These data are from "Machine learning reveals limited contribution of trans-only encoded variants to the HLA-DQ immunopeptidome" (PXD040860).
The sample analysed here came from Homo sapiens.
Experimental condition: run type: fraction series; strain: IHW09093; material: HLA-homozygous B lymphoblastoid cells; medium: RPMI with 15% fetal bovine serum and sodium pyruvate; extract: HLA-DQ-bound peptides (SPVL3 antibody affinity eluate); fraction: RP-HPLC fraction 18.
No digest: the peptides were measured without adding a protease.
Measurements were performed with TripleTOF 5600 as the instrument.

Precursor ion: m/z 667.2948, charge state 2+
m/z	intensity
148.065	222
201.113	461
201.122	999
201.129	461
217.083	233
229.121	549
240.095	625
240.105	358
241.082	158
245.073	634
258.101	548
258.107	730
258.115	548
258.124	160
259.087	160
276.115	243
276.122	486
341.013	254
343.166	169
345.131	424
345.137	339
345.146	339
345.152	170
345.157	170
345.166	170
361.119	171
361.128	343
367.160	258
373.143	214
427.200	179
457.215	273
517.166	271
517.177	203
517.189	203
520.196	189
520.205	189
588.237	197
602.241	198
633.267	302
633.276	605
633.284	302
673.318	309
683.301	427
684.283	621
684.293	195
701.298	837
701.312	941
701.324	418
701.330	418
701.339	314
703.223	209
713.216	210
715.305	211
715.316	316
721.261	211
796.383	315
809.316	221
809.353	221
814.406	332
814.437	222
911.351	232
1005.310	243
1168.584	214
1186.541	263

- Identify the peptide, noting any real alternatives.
  DINSDGVLDEQE (0.99)

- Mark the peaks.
    201.122 a2
  701.312 b7
  258.107 y2-H2O
  684.283 b7-NH3
  633.276 y5
  229.121 b2
  276.122 y2
  683.301 b7-H2O
  814.406 b8
  715.316 y6-NH3
  796.383 b8-H2O
  673.318 a7
  1186.541 b11
  148.065 y1
  373.143 int. DEQ
  602.241 b6
  684.293 b7-H2O isotope
  520.196 y4
  343.166 b3

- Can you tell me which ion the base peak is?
  The annotation at m/z 201.122 is a2, which stands for the first 2 residues (DI), charge 1+, minus CO.